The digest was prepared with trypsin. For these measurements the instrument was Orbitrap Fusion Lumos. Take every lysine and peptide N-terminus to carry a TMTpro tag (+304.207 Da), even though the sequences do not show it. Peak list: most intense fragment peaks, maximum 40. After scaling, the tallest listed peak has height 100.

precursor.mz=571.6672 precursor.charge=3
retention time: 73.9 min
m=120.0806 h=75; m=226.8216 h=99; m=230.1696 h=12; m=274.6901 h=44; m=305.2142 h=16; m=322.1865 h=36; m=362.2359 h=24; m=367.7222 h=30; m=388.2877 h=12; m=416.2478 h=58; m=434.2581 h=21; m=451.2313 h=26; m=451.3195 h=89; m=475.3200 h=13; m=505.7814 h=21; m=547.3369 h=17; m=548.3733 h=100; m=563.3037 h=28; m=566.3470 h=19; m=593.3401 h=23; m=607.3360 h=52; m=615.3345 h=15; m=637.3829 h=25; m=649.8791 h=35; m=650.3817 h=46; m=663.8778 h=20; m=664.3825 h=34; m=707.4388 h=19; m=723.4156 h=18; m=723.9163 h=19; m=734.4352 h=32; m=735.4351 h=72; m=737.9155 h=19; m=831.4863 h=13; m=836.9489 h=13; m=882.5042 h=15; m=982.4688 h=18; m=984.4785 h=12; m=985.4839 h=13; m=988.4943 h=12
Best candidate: GPLYFPPADK (very high, 98%)
Modifications: only the fixed ones
Elemental formula: C70[13C]14H127N13[15N]4O20
Calculated monoisotopic mass: 1711.9794 Da
Mass error: +0.2 ppm
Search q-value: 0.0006
Precursor neutral mass: 1711.980 Da
Residues whose order the peaks leave open: P2-Y4
Peak labels: {"451.3195": "y1", "566.3470": "y2", "637.3829": "y3", "734.4352": "y4", "367.7222": "y4^2+", "831.4863": "y5", "416.2478": "y5^2+", "362.2359": "b1", "735.4351": "b4", "882.5042": "b5", "707.4388": "a4", "120.0806": "Imm-F", "305.2142": "whole tag"}